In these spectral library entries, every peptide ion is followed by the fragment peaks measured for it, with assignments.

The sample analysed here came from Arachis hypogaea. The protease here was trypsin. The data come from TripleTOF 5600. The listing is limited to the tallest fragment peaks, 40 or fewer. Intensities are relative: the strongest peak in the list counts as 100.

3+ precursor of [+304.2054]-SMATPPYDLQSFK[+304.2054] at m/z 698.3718
147.112,11
186.115,27
201.183,39
203.187,10
214.109,12
219.196,32
229.095,25
271.131,16
305.207,14
323.225,10
328.151,17
376.145,10 [internal-PYD]
392.240,14 [b1]
419.257,28
442.186,11
451.313,82 [y1]
473.203,45 [internal-PPYD]
504.347,12
523.279,10 [b2]
532.337,39
555.281,10
588.319,11
594.311,23 [y7-NH3^2]
594.331,22 [b3]
598.383,22 [y2]
645.423,39
651.341,12 [y8^2]
677.341,16
677.370,19 [b4-H2O]
685.416,41 [y3]
695.365,90 [b4]
696.425,13
758.508,12
795.448,12 [y4-H2O]
841.436,27
841.467,100
841.475,14
1167.563,13 [b8]
1395.775,15
1396.722,10
ID confidence: very strong

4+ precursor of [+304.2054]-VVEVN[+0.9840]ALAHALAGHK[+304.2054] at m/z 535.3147
110.074,58 [Imm-H]
136.081,24
138.038,14
141.102,16
143.105,27
145.107,30
147.110,23
159.096,16
175.121,24
201.126,18
201.178,16
201.189,60
203.188,22
209.105,26
219.189,17
219.199,18
221.196,21
305.211,67 [intact tag]
323.233,19
376.247,15
376.292,14 [a1]
404.279,100 [b1]
434.254,23
451.306,33
451.323,49 [y1]
503.343,17 [b2]
548.375,16
562.311,16
577.319,15
579.294,17
632.366,16
632.389,33 [b3]
632.412,19
645.405,16 [y3]
704.407,19 [y11^2]
716.430,16 [y4]
829.506,16 [y5]
917.513,17 [b6]
1037.611,26 [y7]
1408.781,19
ID confidence: strong

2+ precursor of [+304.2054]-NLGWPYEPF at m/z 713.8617
143.103,7
159.102,9
166.087,12 [y1]
181.104,7
219.191,10
221.194,7
233.129,15
255.093,7
261.129,10
263.142,100 [y2]
293.120,8
305.211,14 [intact tag]
390.163,24
390.181,11
404.271,9
419.254,34 [b1]
451.312,13
451.333,7
504.345,11 [a2]
531.388,8
532.341,26 [b2]
589.349,40
589.373,16 [b3]
696.395,7
699.472,10
706.346,7
747.433,31
747.458,23
758.405,8 [b4-NH3]
775.416,29
775.432,30 [b4]
775.450,13
775.497,7
819.464,7
843.488,8
1007.557,11
1035.524,10
1164.543,9
1164.575,28
1164.635,14
ID confidence: very strong

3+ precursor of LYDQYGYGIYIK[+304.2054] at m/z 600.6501
136.078,100 [Imm-Y]
139.091,3
143.119,5
145.104,3
147.113,4
163.111,4
193.099,4
201.185,17
203.184,5
204.140,3
205.191,10
215.124,4
219.195,9
221.097,5
221.200,4
223.204,5
233.135,4
244.096,7
249.161,19 [a2]
255.090,3
259.096,4
277.156,5 [b2]
289.162,4
305.216,4 [intact tag]
334.171,4
362.134,3
363.205,4
367.202,4
390.137,4
392.185,5 [b3]
404.283,3
407.156,7 [internal-YDQ]
451.316,53 [y1]
452.312,5
452.327,5
564.394,16 [y2]
564.419,5
727.429,4
727.469,10 [y3]
960.408,4 [b8]
ID confidence: very strong